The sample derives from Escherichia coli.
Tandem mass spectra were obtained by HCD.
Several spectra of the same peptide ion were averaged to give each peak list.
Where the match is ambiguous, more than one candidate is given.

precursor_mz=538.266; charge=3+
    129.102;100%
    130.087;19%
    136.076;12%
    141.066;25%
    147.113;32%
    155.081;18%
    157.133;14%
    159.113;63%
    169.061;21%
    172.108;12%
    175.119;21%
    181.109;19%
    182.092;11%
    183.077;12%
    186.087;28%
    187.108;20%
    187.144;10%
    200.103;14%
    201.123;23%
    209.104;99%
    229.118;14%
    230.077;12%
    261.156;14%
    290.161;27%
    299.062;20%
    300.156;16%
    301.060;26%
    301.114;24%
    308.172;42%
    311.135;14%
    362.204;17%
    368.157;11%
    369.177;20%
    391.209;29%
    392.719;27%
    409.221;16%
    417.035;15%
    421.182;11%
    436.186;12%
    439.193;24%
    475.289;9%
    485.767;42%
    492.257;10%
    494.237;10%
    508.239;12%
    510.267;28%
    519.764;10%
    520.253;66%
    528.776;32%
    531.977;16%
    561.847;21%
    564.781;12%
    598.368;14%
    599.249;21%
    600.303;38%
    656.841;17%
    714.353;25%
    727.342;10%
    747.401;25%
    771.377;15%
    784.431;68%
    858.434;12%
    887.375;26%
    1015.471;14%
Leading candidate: ANDIALKC[Carbamidomethyl]KYC[Carbamidomethyl]EK (prob. 99%)
PTMs: carbamidomethylation on C8 and carbamidomethylation on C11; Share of listed intensity explained: 30%; Backbone bonds with an ion: 11 of 12; Organism: Escherichia coli; Order taken from the database: C11-E12
Fragment assignments: 129.102 is y1-H2O | 130.087 is y1-NH3 | 136.076 is Y immonium | 147.113 is y1 | 169.061 is b2-NH3 | 186.087 is b2 | 300.156 is internal DIA | 301.114 is b3 | 436.186 is y3 | 508.239 is y7++ | 564.781 is y8++ | 599.249 is y4 | 600.303 is y9++ | 656.841 is y10++ | 714.353 is y11++ | 727.342 is y5 | 771.377 is y12++ | 887.375 is y6 | 1015.471 is y7